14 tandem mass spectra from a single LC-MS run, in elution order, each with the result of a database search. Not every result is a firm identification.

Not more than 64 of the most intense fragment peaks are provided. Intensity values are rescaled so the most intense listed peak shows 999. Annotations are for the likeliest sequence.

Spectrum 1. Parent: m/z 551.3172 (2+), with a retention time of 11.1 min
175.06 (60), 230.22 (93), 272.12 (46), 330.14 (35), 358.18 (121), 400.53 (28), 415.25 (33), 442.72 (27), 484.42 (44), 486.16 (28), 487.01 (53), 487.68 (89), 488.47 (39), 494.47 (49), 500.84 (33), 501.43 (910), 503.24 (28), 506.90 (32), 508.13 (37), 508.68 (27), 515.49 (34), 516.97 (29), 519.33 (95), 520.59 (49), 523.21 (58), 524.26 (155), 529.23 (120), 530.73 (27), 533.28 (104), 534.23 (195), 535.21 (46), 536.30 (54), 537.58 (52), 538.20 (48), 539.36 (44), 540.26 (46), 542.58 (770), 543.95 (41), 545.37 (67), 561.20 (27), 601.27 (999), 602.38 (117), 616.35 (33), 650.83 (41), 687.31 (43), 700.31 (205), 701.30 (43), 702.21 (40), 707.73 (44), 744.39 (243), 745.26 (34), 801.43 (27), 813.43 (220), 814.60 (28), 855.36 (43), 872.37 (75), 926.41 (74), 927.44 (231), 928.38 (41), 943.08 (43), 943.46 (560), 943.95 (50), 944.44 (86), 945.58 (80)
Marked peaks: 175.06 y1 | 501.43 y4 | 616.35 y5 | 687.31 y6 | 744.39 y7 | 358.18 b1 | 415.25 b2 | 486.16 b3 | 601.27 b4 | 700.31 b5 | 813.43 b6 | 927.44 b7 | 272.12 y2-NH3 | 330.14 a1 | 542.58 precursor-H2O++ | 602.38 b4 isotope | 701.30 b5 isotope | 745.26 y7 isotope | 814.60 b6 isotope | 928.38 b7 isotope
Suggested sequence: [TMT6plex]-QGADVINR - 0.99

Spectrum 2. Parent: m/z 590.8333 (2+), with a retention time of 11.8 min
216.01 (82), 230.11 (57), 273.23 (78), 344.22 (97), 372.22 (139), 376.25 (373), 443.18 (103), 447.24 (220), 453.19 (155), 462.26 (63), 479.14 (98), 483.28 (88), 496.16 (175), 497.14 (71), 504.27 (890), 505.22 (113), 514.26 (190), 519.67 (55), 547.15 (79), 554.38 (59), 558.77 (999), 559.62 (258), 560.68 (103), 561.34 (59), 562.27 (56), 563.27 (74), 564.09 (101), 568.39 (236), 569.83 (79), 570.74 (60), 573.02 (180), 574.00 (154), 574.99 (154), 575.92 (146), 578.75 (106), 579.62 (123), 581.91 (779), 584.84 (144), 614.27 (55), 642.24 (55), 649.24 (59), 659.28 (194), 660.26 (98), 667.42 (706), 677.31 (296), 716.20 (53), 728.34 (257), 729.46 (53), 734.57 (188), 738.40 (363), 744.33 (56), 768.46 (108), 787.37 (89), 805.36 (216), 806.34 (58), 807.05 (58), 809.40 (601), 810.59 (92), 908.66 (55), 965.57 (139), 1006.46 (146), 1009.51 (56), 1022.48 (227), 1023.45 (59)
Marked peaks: 376.25 y1 | 447.24 y2 | 504.27 y3 | 667.42 y4 | 738.40 y5 | 809.40 y6 | 908.66 y7 | 965.57 y8 | 483.28 y8++ | 216.01 b2 | 273.23 b3 | 372.22 b4 | 443.18 b5 | 514.26 b6 | 677.31 b7 | 805.36 b9 | 496.16 b6-H2O | 659.28 b7-H2O | 787.37 b9-H2O | 344.22 a4 | 581.91 precursor-H2O++ | 505.22 y3 isotope | 806.34 b9 isotope | 810.59 y6 isotope
Suggested sequence: SQGVAAYGAK[TMT6plex] - 0.99

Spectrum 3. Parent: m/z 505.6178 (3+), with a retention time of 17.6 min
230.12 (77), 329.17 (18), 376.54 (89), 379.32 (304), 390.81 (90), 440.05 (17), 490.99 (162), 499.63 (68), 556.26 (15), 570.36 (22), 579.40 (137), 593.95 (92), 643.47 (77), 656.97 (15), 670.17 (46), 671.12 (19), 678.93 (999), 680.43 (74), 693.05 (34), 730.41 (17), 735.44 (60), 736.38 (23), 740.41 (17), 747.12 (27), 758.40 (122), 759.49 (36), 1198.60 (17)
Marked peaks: 376.54 y1 | 379.32 y4++ | 593.95 y9++ | 329.17 b1 | 758.40 b6 | 570.36 b9++ | 499.63 precursor-H2O+++ | 759.49 b6 isotope
Suggested sequence: [TMT6plex]-VGAATEVEMK[TMT6plex] and a sodium ion in place of a proton (+21.982 Da), position not fixed by the fragments - 0.25

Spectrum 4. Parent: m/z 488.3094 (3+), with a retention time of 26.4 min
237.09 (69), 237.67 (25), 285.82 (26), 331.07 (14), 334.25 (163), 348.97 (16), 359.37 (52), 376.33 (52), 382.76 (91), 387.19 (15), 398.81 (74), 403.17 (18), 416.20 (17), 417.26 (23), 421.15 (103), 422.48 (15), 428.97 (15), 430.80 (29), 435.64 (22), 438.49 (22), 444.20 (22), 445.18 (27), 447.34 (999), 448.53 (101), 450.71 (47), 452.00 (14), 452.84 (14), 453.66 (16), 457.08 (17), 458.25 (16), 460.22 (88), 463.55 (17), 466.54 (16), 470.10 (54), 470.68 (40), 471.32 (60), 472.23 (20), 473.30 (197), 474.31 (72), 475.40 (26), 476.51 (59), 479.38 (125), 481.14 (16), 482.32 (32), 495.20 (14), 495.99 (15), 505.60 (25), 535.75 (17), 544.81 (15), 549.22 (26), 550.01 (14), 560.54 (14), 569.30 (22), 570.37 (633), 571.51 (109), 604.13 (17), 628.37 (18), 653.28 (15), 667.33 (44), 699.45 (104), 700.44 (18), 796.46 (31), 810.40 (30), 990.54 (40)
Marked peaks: 376.33 y1 | 473.30 y2 | 699.45 y4 | 796.46 y5 | 398.81 y5++ | 447.34 y6++ | 570.37 b3 | 667.33 b4 | 334.25 b4++ | 382.76 b5++ | 990.54 b7 | 474.31 y2 isotope | 571.51 b3 isotope | 700.44 y4 isotope
Suggested sequence: [TMT6plex]-NLLPPPEPK[TMT6plex] - 0.99

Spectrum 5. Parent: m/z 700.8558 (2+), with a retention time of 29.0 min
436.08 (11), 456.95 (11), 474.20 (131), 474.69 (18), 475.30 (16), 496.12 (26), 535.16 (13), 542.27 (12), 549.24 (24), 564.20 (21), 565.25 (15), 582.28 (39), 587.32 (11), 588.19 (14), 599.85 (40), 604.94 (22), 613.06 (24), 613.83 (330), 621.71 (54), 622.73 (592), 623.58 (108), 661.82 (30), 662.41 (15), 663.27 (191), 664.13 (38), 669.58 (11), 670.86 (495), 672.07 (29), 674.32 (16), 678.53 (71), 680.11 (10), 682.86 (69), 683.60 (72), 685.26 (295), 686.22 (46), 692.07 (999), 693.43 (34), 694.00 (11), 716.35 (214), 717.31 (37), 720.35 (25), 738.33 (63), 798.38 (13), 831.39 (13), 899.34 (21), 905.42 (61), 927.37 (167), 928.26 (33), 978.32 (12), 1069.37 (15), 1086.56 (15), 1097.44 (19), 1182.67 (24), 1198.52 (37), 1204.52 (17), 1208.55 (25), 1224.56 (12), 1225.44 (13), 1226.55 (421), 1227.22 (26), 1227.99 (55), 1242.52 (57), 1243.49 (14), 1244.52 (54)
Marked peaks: nothing assigned
Suggested sequence: none found

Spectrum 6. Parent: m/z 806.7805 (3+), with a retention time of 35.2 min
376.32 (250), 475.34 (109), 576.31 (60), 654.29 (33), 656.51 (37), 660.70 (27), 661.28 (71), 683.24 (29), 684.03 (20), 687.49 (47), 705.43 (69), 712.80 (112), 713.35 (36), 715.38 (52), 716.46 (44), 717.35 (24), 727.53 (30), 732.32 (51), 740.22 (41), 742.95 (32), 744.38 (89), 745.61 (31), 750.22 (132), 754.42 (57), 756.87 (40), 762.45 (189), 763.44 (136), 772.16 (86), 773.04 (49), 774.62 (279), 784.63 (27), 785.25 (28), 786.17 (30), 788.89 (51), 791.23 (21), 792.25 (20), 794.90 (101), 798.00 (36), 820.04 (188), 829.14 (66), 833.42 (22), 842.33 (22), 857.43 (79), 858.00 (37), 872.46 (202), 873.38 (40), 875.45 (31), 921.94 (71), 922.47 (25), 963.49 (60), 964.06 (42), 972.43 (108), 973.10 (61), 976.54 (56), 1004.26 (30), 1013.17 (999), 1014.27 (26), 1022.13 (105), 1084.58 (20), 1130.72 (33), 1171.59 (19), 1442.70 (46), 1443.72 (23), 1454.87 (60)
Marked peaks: 376.32 y1 | 475.34 y2 | 576.31 y3 | 705.43 y4 | 762.45 y5 | 875.45 y6 | 976.54 y7 | 744.38 b5 | 872.46 b6 | 1084.58 b8 | 1171.59 b9 | 1442.70 b12 | 772.16 b13++ | 921.94 b16++ | 972.43 b17++ | 1022.13 b18++ | 687.49 y4-H2O | 712.80 b12-H2O++ | 820.04 b14-H2O++ | 963.49 b17-H2O++ | 1013.17 b18-H2O++ | 873.38 b6 isotope | 1443.72 b12 isotope
Suggested sequence: [TMT6plex]-ISGQEQPDSGTITLGETVK[TMT6plex] - 0.99

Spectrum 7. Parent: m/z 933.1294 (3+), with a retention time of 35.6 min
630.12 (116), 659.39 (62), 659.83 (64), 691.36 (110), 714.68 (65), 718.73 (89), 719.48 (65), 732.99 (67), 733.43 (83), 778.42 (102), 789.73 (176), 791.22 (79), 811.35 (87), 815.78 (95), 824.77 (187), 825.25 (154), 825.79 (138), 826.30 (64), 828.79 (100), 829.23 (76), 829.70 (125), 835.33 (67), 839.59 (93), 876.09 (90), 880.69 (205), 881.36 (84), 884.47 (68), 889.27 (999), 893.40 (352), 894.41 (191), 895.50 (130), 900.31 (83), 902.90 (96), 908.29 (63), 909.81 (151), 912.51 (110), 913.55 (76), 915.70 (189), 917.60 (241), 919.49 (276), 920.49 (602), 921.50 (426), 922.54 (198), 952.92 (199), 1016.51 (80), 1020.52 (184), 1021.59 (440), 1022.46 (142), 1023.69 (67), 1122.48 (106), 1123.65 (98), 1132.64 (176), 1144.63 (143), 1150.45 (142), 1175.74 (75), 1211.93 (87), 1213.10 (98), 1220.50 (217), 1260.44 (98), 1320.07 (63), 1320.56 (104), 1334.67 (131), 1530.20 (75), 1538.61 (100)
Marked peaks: 691.36 y3 | 919.49 y5 | 1020.52 y6 | 1334.67 y9 | 1538.61 y11 | 917.60 y14++ | 952.92 y15++ | 778.42 b4 | 893.40 b5 | 1021.59 b7 | 1122.48 b8 | 789.73 b12++ | 825.25 b13++ | 889.27 y13++ or b14++ | 894.41 b5 isotope | 1022.46 b7 isotope
Suggested sequence: [TMT6plex]-YTHFDAGTHGFN[Deamidated]AQTPMWEK[TMT6plex] - 0.45; else [TMT6plex]-YTHFDAGTHGFNAQ[Deamidated]TPMWEK[TMT6plex] - 0.35; else [TMT6plex]-YTHFDAGTHGFNAQTPMWEK[TMT6plex] selected as M+1 - 0.05

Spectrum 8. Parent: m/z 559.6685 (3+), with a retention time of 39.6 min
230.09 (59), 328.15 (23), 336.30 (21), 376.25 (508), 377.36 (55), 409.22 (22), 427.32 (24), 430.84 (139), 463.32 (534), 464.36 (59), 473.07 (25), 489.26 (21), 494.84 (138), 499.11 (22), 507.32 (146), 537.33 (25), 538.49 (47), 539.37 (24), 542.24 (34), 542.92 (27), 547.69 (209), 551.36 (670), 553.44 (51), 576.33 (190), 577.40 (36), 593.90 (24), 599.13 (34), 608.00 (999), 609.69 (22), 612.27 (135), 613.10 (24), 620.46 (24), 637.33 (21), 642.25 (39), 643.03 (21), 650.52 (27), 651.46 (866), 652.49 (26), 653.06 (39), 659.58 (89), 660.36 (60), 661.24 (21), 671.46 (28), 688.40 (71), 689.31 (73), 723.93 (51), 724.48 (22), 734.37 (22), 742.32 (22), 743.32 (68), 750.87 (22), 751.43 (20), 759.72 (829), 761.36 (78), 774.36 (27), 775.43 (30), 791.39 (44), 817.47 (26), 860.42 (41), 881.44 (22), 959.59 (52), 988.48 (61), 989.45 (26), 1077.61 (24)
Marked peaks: 376.25 y1 | 463.32 y2 | 576.33 y3 | 817.47 y5 | 761.36 b6 | 860.42 b7 | 430.84 b7++ | 988.48 b8 | 494.84 b8++ | 551.36 b9++ | 608.00 b10++ | 651.46 b11++ | 671.46 y4-H2O | 743.32 b6-H2O | 377.36 y1 isotope | 464.36 y2 isotope | 577.40 y3 isotope | 989.45 b8 isotope
Suggested sequence: [TMT6plex]-NAMGTGVQLLSK[TMT6plex] - 0.98

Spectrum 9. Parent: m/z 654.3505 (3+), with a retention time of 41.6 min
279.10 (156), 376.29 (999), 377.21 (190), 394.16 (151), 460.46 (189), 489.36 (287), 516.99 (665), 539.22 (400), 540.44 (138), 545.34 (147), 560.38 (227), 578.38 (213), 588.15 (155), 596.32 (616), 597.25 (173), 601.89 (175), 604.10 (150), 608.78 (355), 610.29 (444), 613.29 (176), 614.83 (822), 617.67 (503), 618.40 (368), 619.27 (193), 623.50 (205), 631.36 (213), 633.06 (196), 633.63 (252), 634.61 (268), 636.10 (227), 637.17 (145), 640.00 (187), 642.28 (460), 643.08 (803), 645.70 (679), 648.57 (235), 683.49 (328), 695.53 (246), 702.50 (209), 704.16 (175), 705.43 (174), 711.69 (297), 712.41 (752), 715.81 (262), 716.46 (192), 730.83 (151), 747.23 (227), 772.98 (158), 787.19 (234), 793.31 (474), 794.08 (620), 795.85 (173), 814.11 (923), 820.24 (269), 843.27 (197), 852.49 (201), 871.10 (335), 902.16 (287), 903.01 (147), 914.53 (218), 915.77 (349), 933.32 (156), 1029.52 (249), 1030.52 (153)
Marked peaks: 376.29 y1 | 539.22 y2 | 596.32 y3 | 460.46 b6++ | 516.99 b7++ | 560.38 b8++ | 617.67 b9++ | 683.49 b10++ | 793.31 b12++ | 578.38 y3-H2O | 608.78 b9-H2O++ | 648.57 precursor-H2O+++ | 377.21 y1 isotope | 597.25 y3 isotope
Suggested sequence: [TMT6plex]-ASFQQQLSDMGYK[TMT6plex] - 0.80

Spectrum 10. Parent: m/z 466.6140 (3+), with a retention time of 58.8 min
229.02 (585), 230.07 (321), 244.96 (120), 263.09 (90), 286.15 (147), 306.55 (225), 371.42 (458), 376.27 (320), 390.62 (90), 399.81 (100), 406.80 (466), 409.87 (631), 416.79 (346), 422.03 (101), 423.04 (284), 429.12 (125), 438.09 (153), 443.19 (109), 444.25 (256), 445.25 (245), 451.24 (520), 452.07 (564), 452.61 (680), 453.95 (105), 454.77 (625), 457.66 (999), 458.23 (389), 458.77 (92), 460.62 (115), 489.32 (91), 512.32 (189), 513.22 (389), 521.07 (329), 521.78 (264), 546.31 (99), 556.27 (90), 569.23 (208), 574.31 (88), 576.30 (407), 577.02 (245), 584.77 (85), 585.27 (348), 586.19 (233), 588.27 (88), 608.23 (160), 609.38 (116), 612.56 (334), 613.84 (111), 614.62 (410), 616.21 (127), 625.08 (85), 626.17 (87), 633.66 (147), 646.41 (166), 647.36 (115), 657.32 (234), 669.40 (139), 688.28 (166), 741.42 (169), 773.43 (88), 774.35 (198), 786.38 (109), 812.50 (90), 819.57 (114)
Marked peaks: 229.02 y2 | 458.23 y4 | 657.32 y6 | 786.38 y7 | 513.22 b3 | 612.56 b4 | 741.42 b5 | 371.42 b5++ | 812.50 b6 | 406.80 b6++ | 585.27 b9++ | 576.30 b9-H2O++
Suggested sequence: [TMT6plex]-LAVVEAQTQPL - 0.90

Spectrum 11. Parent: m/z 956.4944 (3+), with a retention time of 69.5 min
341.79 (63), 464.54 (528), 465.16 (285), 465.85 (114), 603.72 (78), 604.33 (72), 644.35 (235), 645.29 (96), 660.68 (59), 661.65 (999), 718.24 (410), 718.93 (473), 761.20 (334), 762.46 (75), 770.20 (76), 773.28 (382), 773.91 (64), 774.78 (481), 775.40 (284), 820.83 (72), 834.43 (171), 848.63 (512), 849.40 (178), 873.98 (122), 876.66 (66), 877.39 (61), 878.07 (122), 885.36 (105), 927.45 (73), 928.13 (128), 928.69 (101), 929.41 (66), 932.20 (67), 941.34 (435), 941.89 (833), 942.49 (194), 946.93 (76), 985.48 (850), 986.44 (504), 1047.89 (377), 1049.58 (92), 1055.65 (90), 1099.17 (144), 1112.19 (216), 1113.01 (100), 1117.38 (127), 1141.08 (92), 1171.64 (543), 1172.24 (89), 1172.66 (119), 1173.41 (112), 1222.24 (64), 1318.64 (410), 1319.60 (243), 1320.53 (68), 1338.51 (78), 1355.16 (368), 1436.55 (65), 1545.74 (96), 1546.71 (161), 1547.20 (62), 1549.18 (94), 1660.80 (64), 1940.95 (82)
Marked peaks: 644.35 y6 | 985.48 y9 | 1171.64 y11 | 1318.64 y12 | 1545.74 y14 | 1660.80 y15 | 928.69 b4 | 464.54 b4++ | 603.72 b6++ | 661.65 b7++ | 718.24 b8++ | 774.78 b9++ | 848.63 b10++ | 877.39 b11++ | 941.89 b12++ | 1047.89 b14++ | 1112.19 b15++ | 773.28 y14++ or y7 | 645.29 y6 isotope | 986.44 y9 isotope | 1319.60 y12 isotope
Suggested sequence: [TMT6plex]-EK[TMT6plex]PDYDDNLFGEPDEGIVISR selected as M+1 - 0.50; else [TMT6plex]-EK[TMT6plex]PDYDDN[Deamidated]LFGEPDEGIVISR - 0.35
Either deamidation, or the instrument picked a heavier isotope.

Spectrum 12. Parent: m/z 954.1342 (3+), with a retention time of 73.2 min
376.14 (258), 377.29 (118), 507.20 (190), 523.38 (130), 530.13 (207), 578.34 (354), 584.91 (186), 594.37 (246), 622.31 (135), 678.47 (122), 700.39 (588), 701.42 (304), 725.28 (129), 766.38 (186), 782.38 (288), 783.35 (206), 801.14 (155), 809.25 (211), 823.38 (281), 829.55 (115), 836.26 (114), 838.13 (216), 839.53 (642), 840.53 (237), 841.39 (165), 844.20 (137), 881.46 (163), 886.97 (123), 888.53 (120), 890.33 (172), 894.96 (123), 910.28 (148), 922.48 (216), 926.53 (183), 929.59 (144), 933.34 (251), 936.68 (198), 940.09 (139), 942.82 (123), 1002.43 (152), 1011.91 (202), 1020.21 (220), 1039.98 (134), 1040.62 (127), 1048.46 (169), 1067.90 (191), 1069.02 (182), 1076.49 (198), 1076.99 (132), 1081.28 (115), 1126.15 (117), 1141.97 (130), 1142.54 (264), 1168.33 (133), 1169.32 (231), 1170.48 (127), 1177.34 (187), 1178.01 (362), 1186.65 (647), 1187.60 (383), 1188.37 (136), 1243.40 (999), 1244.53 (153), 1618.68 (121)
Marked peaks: 376.14 y1 | 507.20 y2 | 578.34 y3 | 725.28 y4 | 782.38 y5 | 839.53 y6 | 838.13 y14++ | 1081.28 y19++ | 530.13 b3 | 700.39 b5 | 1186.65 b10 | 1011.91 b18++ | 1039.98 b19++ | 1141.97 b21++ | 1178.01 b22++ | 622.31 y9++ or b11++ | 809.25 y13++ or b15++ | 1002.43 y17++ or b18-H2O++ | 1243.40 y9 or b23++ | 701.42 b5 isotope | 840.53 y6 isotope | 1187.60 b10 isotope
Suggested sequence: [TMT6plex]-N[Deamidated]GQAVGTNTIGSSEAC[Carbamidomethyl]MLGGM[Oxidation]AMK[TMT6plex] - 0.50; else [TMT6plex]-N[Deamidated]GQAVGTNTIGSSEAC[Carbamidomethyl]M[Oxidation]LGGMAMK[TMT6plex] - 0.25; else [TMT6plex]-N[Deamidated]GQAVGTNTIGSSEAC[Carbamidomethyl]MLGGMAM[Oxidation]K[TMT6plex] - 0.15
The peaks do not settle the modification site.

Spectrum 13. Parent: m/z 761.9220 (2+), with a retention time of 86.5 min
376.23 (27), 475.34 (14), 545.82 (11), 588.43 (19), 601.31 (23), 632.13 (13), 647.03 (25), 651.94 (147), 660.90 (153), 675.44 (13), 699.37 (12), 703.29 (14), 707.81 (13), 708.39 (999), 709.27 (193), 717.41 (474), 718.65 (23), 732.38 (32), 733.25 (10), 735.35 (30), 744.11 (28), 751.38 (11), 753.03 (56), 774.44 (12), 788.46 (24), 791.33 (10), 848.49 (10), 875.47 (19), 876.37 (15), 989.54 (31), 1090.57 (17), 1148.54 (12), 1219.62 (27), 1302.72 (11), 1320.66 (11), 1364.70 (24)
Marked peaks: 732.38 b4 | 989.54 b7 | 1090.57 b8 | 1219.62 b9 | 1320.66 b10 | 601.31 b3-H2O | 753.03 precursor-H2O++ | 733.25 b4 isotope
Suggested sequence: [TMT6plex]-FNQIGSLTETLA - 0.90

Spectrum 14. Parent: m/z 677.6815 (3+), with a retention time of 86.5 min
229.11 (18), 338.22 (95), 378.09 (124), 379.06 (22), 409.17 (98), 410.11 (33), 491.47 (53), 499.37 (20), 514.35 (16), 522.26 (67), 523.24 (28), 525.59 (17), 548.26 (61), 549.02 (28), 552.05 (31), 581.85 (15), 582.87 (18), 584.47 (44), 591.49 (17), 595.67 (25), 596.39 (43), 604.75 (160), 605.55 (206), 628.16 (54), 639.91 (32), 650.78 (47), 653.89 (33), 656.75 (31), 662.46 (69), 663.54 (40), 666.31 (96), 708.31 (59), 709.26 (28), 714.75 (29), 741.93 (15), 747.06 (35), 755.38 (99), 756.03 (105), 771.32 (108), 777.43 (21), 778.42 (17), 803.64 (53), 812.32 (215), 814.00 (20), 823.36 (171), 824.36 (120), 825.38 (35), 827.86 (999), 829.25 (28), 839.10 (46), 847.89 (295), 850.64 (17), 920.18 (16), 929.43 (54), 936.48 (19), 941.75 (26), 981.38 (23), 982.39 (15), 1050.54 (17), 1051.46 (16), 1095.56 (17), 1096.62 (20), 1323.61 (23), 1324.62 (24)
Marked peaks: 338.22 y2 | 409.17 y3 | 522.26 y4 | 708.31 y5 | 823.36 y6 | 936.48 y7 | 1050.54 y8 | 499.37 b3 | 777.43 b5 | 981.38 b7 | 1095.56 b8 | 548.26 b8++ | 604.75 b9++ | 1323.61 b10 | 755.38 b11++ | 812.32 b12++ | 847.89 b13++ | 410.11 y3 isotope | 523.24 y4 isotope | 709.26 y5 isotope | 982.39 b7 isotope
Suggested sequence: [TMT6plex]-VGLYDGM[Oxidation]NLDWLAYR - 0.90

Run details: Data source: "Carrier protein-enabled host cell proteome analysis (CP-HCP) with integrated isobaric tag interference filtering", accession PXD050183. The sample under study is from Escherichia coli. The study tests how a high-abundance recombinant protein (BSA) interferes with quantification of E. coli host cell proteins in TMT-multiplexed carrier-proteome experiments. It compares MS2 and MS3 (SPS with real-time search) acquisition methods and introduces an interference detection channel to flag co-isolation and co-fragmentation. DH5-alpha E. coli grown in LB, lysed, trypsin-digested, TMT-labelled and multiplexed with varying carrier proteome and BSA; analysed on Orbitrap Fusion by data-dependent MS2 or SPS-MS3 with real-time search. Recorded for this sample: strain: DH5-alpha; material: cell lysate digest; medium: LB broth. The digesting enzyme was trypsin. The measurements used Orbitrap Fusion as the mass spectrometer and CID for fragmentation. The fragment scans are low resolution (about ±0.5 m/z).